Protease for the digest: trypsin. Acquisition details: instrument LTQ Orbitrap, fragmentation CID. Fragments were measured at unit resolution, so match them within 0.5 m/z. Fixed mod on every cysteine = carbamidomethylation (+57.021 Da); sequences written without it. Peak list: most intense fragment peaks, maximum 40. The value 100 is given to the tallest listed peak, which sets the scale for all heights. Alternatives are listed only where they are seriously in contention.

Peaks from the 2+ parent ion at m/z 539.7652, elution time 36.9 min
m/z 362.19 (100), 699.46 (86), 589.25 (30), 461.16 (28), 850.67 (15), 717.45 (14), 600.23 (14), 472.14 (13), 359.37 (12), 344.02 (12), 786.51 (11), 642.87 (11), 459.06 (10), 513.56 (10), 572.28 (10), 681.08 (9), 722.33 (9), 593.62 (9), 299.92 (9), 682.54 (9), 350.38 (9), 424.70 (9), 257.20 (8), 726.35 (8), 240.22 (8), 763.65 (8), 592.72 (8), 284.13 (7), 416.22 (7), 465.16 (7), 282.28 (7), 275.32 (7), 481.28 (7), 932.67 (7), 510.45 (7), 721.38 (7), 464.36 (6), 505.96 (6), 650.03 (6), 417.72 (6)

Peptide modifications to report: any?
No modification to report.

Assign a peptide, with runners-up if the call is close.
ETMQQVSQK [99%]

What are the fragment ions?
275.32 y2; 461.16 y4; 589.25 y5; 359.37 y6(2+); 424.70 y7(2+); 257.20 y2-H2O; 572.28 y5-NH3; 350.38 y6-H2O(2+); 344.02 b3-H2O; 472.14 b4-H2O; 600.23 b5-H2O; 786.51 b7-H2O; 362.19 y3 or b3; 699.46 b6-H2O or y6-H2O; 717.45 y6 or b6

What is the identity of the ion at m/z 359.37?
The peak at m/z 359.37 is assigned to y6(2+), which represents the last 6 residues (QQVSQK), charge 2+.

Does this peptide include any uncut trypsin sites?
Missed sites: 0.

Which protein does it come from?
Oxidation resistance protein 1 (OXR1, A5PKL1), residues 520 to 528.